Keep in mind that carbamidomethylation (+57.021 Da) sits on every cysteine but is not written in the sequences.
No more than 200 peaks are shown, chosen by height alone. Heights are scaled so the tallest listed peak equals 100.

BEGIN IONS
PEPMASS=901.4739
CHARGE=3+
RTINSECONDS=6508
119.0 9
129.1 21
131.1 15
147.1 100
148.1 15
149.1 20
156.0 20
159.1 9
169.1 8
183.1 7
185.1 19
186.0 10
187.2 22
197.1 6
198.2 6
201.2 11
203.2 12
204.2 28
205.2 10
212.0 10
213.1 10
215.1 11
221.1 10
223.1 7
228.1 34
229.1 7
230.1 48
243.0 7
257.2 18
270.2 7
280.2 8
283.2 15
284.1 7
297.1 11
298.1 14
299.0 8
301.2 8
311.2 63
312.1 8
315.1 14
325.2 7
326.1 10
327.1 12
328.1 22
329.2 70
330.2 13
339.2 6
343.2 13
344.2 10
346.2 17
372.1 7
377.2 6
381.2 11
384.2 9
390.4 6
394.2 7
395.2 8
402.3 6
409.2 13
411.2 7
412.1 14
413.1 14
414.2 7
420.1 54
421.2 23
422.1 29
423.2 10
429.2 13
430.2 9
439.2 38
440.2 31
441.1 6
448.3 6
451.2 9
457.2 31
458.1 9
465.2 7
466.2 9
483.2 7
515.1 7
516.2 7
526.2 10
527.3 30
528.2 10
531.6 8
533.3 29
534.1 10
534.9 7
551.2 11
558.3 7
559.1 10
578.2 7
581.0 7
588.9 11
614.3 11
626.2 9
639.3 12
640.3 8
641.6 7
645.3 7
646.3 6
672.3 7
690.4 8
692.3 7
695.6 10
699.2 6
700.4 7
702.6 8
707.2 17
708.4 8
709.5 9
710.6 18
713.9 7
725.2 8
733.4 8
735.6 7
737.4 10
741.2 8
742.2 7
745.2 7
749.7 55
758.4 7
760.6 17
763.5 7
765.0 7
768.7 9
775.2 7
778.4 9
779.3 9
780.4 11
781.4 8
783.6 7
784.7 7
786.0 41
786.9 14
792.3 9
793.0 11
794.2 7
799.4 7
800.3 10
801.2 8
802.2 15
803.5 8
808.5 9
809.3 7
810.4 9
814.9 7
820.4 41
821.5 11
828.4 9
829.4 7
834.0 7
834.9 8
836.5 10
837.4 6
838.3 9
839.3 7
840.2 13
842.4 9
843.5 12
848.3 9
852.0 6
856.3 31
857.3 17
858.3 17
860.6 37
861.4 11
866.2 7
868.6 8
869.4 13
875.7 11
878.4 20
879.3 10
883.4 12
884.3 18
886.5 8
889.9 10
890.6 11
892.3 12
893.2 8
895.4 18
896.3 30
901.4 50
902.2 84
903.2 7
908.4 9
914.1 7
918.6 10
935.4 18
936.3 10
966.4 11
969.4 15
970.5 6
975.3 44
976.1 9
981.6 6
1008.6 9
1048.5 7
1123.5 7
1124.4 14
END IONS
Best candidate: GGLTQPSINDSLEITKLDSSIISEGK
P(correct): 99%
Theoretical neutral mass: 2701.4022 Da; Error: -0.9 ppm; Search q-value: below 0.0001; Protein match: Cell division cycle protein 27 homolog (Cdc27, A2A6Q5); Protein positions: 417-442; Taxon: Mus musculus
What each peak is:
147.1 y1
204.2 y2
420.1 y4
533.3 y5
733.4 y7
820.4 y8
935.4 y9
1048.5 y10
760.6 y14(2+)
860.6 y16(2+)
975.3 y18(2+)
1123.5 y21(2+)
749.7 y21(3+)
228.1 b3
329.2 b4
457.2 b5
129.1 y1-H2O
315.1 y3-H2O
311.2 b4-H2O
439.2 b5-H2O
458.1 b5 iso1
534.1 y5 iso1
821.5 y8 iso1
936.3 y9 iso1

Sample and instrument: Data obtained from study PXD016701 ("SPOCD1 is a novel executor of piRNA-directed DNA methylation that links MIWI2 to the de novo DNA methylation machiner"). In terms of species, the sample is from Mus musculus. The study asks how the piRNA-guided protein MIWI2 directs de novo DNA methylation of young transposable elements in male foetal germ cells. Anti-HA affinity purifications from foetal testes of mice carrying HA-tagged SPOCD1 were compared with the same purification from wild-type testes to find SPOCD1-associated proteins, with lysates treated with benzonase. Cleavage enzyme: trypsin. Recorded with HCD fragmentation (instrument: Orbitrap Fusion Lumos). Low-resolution MS/MS; allow 0.5 m/z on fragment masses.